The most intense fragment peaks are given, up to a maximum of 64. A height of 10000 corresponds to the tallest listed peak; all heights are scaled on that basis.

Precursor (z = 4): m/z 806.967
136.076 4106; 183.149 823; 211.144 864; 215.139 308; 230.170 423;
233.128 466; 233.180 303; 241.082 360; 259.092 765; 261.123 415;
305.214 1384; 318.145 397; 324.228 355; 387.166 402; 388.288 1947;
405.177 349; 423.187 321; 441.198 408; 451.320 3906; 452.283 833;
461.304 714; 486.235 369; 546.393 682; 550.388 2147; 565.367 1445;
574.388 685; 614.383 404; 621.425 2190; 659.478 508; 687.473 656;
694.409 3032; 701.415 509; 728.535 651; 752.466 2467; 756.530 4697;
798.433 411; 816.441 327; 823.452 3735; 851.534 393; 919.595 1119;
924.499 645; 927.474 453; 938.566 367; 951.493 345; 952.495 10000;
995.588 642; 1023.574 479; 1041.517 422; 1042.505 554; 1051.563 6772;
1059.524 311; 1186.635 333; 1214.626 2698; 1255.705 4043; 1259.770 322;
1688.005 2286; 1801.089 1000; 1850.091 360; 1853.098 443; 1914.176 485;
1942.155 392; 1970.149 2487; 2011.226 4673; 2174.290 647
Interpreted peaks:
ion	m/z
y1+	451.320
y2+	550.388
y3+	621.425
y4+	752.466
y5+	851.534
y6+	938.566
y7+	995.588
y9+	1255.705
y10+	1688.005
y11+	1801.089
y12+	1914.176
y13+	2011.226
y14+	2174.290
b1+	452.283
b2+	565.367
b3+	694.409
b4+	823.452
b5+	952.495
b6+	1051.563
b7+	1214.626
b11+	1970.149
a5+	924.499
a6+	1023.574
a7+	1186.635
a11+	1942.155
internal PL-CO	183.149
internal PL	211.144
internal YP-CO	233.128
internal EE-H2O	241.082
internal EE	259.092
internal YP	261.123
internal PYG	318.145
internal PLL	324.228
internal PYGS	405.177
internal LK(tmtpro)	546.393
internal LLK(tmtpro)	659.478
internal PLLK(tmtpro)	756.530
immonium Y	136.076
whole tag	305.214
Plausible peptides:
1) (tmtpro)-FLEEEVYPLLK(tmtpro)PYGSVMAVK(tmtpro), 99%
Modified residues: a TMTpro tag on the N-terminus, a TMTpro tag on K11 and a TMTpro tag on K20; Chemical formula: C134[13C]21H245N25[15N]6O39S; Explained intensity: 85%; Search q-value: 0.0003; Protein: Adenylosuccinate lyase (Adsl, A6HSY1); Position in protein: 460-479; Measured neutral mass: 3223.839 Da

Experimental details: Sample source (organism): Rattus norvegicus. The sample: material: hippocampus; time: aged (70 weeks old at start); tmt mix: ethanol gavage and water gavage rats; fraction: 15. Digestion: trypsin. Instrument | Q Exactive HF.